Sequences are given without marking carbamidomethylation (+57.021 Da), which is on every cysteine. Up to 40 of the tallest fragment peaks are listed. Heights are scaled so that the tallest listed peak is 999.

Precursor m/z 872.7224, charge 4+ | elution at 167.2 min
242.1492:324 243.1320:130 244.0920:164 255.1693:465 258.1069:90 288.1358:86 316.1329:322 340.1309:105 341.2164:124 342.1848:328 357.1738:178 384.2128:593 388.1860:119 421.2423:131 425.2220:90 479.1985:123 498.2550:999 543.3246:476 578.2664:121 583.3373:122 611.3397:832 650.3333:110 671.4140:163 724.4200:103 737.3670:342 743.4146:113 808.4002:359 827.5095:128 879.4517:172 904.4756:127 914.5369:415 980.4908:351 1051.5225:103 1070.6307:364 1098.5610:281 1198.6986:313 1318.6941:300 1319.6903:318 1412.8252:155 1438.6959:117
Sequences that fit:
1. (ac)-VLENILQPMIVSGMLEHETIQGVSGVKPTGLR | 40%
2. anything else | 60%
Precursor neutral mass: 3486.860 Da
Fragment assignments: y5 (543.3246) | y6 +K (671.4140) | y8 +GV (827.5095) | y9 +S (914.5369) | y11 +GV (1070.6307) | y12 +Q (1198.6986) | y14 +TI (1412.8252) | y17^2 +EHE (904.4756) | y21^2 (1098.5610) | y25^2 (1318.6941) | y25^3 (879.4517) | b2 +(ac)-VL (255.1693) | b3 +E (384.2128) | b4 +N (498.2550) | b5 +I (611.3397) | b6 +L (724.4200) | int LQ (242.1492) | int LE (243.1320) | int EN (244.0920) | int NIL (341.2164) | int PMI (342.1848) | int LEN (357.1738)

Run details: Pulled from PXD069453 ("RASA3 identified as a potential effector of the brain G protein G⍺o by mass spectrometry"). The sample material stems from Mus musculus. Sample conditions: material: whole brain lysate immunoprecipitate; treatment: anti-Gαo IP, GDP; dose: 100 µM nucleotide; extract: gel plug in-gel tryptic digest. Proteolytic enzyme: trypsin. Acquisition was done on Q Exactive Plus.